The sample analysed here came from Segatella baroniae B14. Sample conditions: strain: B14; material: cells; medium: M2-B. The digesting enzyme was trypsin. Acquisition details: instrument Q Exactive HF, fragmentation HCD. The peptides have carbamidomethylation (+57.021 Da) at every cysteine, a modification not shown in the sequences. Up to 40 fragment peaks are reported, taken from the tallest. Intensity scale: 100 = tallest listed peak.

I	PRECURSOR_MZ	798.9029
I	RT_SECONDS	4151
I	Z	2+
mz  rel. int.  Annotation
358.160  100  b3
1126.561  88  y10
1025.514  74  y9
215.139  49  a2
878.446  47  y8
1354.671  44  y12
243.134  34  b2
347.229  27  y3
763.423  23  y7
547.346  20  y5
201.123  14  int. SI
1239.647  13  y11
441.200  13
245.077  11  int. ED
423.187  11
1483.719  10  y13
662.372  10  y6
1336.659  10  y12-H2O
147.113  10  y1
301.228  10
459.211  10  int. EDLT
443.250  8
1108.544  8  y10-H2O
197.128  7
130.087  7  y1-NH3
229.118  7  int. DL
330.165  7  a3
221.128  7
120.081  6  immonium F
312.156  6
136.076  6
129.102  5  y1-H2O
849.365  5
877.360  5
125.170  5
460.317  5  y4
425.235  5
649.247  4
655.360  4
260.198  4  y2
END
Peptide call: IEDLTFDTDSISIK, probability 99%
Elemental formula: C70H113N15O27; Calculated mass: 1595.7930 Da; Precursor mass error: -1.1 ppm; Share of listed intensity explained: 87%; Backbone bonds with an ion: 13 of 13; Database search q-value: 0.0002; Source protein: Uncharacterized protein (PBR_0995, D8DXE7); Protein positions: 41-54; Residues whose order the peaks leave open: none